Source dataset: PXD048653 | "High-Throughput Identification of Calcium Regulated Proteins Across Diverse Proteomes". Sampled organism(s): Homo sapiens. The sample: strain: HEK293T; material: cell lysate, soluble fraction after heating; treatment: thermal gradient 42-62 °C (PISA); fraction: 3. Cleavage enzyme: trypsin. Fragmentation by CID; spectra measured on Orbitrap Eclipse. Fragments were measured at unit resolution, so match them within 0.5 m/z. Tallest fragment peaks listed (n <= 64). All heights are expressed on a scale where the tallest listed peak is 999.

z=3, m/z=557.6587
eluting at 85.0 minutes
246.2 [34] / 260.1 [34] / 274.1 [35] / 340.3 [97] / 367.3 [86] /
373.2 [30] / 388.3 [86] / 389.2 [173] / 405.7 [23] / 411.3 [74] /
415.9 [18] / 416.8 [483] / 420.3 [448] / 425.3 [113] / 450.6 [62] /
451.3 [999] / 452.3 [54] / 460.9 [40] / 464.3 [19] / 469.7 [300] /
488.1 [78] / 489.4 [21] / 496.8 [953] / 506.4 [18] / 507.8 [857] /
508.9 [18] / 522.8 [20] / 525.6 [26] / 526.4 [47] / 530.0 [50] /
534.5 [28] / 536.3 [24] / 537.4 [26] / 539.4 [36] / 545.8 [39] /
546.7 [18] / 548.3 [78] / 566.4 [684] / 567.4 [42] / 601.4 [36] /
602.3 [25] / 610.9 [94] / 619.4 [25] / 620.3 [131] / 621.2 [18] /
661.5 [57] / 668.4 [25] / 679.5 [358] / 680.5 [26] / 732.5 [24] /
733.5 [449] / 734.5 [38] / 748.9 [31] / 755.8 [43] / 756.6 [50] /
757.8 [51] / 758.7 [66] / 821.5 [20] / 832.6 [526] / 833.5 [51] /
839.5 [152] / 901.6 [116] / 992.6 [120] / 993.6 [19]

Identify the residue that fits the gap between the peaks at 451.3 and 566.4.
Measured gap 115.1 versus residue mass 115.0: a match to aspartate (D).

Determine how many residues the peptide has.
9 amino acid residues.

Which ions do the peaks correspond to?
[(451.3, "y1+ +K(tmtpro)"), (566.4, "y2+ +D"), (679.5, "y3+ +L"), (340.3, "y3++"), (839.5, "y4+ +C(cam)"), (469.7, "y5++ +V"), (526.4, "y6++ +L"), (620.3, "b3+ +(tmtpro)-DTV"), (733.5, "b4+ +L"), (367.3, "b4++"), (832.6, "b5+ +V"), (416.8, "b5++"), (992.6, "b6+ +C(cam)"), (496.8, "b6++"), (610.9, "b8++ +LD"), (548.3, "y2-H2O+"), (661.5, "y3-H2O+"), (420.3, "b1+ or y4++"), (452.3, "y1+ isotope"), (567.4, "y2+ isotope"), (621.2, "b3+ isotope"), (680.5, "y3+ isotope"), (734.5, "b4+ isotope"), (833.5, "b5+ isotope"), (993.6, "b6+ isotope")]

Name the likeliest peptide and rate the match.
(tmtpro)-DTVLVC(cam)LDK(tmtpro) [99%]

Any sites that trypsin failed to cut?
There are none.

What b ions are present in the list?
b3, b4, b5, b6 and b8.

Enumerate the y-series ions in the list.
y1, y2, y3, y4, y5 and y6.

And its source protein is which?
Mitogen-activated protein kinase kinase kinase kinase 5 (MAP4K5, Q9Y4K4), residues 737 to 745.